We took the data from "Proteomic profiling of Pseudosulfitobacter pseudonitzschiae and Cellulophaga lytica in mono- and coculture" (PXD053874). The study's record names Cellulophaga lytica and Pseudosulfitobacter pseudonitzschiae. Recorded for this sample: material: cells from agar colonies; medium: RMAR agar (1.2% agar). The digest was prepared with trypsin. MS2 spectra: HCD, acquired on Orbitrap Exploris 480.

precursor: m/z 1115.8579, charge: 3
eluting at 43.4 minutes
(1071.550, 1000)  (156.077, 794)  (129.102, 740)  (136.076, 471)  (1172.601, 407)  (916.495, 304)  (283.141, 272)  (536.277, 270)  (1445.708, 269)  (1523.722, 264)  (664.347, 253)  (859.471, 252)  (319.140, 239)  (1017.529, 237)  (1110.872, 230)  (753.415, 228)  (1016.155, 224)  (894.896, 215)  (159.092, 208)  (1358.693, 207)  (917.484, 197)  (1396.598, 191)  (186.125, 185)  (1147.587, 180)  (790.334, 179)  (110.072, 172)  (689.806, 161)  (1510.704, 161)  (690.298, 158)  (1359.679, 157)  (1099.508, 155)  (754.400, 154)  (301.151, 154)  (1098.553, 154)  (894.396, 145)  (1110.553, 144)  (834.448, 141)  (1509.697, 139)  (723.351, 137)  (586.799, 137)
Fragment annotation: 1071.550 [y9], 156.077 [y1], 136.076 [immonium Y], 1172.601 [y10], 283.141 [b3-H2O], 536.277 [y9(2+)], 1445.708 [y12], 859.471 [y7], 319.140 [y2], 894.896 [b16(2+)+i], 159.092 [immonium W], 1358.693 [y11], 1396.598 [b13], 186.125 [internal GK], 790.334 [b7], 110.072 [immonium H], 689.806 [b13-H2O(2+)], 1510.704 [b14+i], 690.298 [b13-NH3(2+)], 301.151 [b3], 1098.553 [y18-H2O(2+)], 894.396 [b16(2+)], 1509.697 [b14], 723.351 [y12(2+)], 586.799 [y10(2+)]
Best candidate: DGKPYNDGDLGTYIYDISWTPDGKELLYH
Match probability: 0.90
PTMs: none | Formula: C153H217N35O50 | Mass error: +0.2 ppm | Explained intensity: 65% | Bonds covered: 12 of 28 | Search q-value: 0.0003 | Protein: Dipeptidyl-peptidase IV (Celly_3275, F0RF75) | Residues: 234-262 | Specificity: one end was not made by the enzyme | Order not fixed by the main ion series: D1-K3, P4-D7, G8-Y13, Y15-D16, P21-D22, G23-L27